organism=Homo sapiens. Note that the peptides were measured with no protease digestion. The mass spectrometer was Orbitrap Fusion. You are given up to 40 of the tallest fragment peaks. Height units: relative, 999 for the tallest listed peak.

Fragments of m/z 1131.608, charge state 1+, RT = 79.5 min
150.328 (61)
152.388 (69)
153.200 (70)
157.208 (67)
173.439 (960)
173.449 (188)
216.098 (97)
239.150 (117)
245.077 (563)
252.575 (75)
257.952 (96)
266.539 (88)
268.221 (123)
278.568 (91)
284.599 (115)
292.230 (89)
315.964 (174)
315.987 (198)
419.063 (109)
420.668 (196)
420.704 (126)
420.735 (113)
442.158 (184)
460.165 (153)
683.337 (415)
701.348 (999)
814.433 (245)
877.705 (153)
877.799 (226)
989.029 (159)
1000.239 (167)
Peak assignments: b2 +DE 245.077; b4 +SQ 460.165; b6 +KI 701.348; b7 +L 814.433; b4-H2O 442.158; b6-H2O 683.337
Top hit: DESQKILIW - firm, 98%
Molecular formula: C52H82N12O16; Theoretical neutral mass: 1130.5972 Da; Share of listed intensity explained: 39%; Cleavages seen: 4 of 8; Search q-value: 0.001; Protein: Fanconi anemia group C protein (FANCC, Q00597); Position in protein: 84-92; Measured neutral mass: 1130.601 Da